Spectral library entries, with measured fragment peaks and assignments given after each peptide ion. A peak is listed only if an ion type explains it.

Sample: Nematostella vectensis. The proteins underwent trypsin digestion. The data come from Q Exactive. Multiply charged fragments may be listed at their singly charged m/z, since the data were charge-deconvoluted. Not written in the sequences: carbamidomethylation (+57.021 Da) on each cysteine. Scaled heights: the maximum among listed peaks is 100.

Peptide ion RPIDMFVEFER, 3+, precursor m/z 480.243
	102.0555 (9.2) (imm(E))
	104.0531 (10.7) (imm(M))
	120.0810 (100.0) (imm(F))
	175.1192 (26.0) (y1)
	201.1234 (13.4) (int ID-CO)
	229.1178 (7.2) (int ID)
	287.1349 (4.6) (y2-NH3)
	304.1625 (5.3) (y2)
	451.2301 (34.8) (y3)
	482.2721 (59.1) (b4)
	562.2624 (14.3) (y4-H2O)
	580.2726 (68.6) (y4)
	584.2752 (5.3) (y9-H2O(2+))
	613.3121 (61.0) (b5)
	679.3406 (38.7) (y5)
	732.3867 (21.1) (a6)
	760.3792 (53.1) (b6)
	826.4069 (8.2) (y6)
	831.4506 (5.7) (a7)
	859.4461 (6.8) (b7)
Confidence: very strong, 99%

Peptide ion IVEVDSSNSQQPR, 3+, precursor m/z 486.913
	101.0714 (21.5) (imm(Q))
	102.0554 (15.5) (imm(E))
	175.1186 (31.4) (y1)
	185.1648 (100.0) (a2)
	201.1230 (50.0) (int VE-CO)
	211.1074 (15.8) (int VE-H2O)
	213.1596 (57.8) (b2)
	216.0980 (37.8) (int SQ)
	229.1183 (24.5) (int VE)
	272.1716 (91.6) (y2)
	342.2006 (26.9) (b3)
	400.2292 (55.9) (y3)
	528.2886 (39.0) (y4)
	615.3214 (58.8) (y5)
	729.3637 (23.3) (y6)
Confidence: very strong, 99%